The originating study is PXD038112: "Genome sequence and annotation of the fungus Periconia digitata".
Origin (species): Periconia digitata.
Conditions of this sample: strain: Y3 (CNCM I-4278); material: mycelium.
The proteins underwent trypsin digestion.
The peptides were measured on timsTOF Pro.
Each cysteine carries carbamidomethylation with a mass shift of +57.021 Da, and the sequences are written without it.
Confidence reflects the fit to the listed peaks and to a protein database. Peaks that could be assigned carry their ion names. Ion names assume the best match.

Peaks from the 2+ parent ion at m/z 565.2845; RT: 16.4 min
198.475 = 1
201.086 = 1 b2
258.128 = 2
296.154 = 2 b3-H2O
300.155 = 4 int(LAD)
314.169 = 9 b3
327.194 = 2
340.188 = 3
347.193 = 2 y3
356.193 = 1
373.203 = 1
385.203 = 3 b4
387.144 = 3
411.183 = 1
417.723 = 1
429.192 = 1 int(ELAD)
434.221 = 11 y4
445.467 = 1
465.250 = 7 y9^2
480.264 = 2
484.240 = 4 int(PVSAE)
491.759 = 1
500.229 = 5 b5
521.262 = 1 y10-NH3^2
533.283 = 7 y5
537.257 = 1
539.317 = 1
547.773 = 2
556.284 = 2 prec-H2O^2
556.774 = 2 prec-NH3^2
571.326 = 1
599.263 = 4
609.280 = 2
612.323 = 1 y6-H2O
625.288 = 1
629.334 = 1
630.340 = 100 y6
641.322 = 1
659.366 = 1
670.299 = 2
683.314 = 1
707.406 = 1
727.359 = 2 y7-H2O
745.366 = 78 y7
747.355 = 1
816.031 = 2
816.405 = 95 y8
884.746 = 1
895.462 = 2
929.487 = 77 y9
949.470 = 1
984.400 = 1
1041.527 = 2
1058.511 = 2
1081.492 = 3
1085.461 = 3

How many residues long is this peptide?
The peptide is 11 residues long.

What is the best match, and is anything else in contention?
AELADPVSAEK
Certainty: 99%

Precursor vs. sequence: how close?
From the calculated m/z, 565.2904, an error of -10.5 ppm follows.

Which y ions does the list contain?
y3, y4, y5, y6, y7, y8 and y9.

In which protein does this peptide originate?
Mitochondrial glyco protein (PDIGIT_LOCUS12127, A0A9W4XSG3), residues 241 to 251.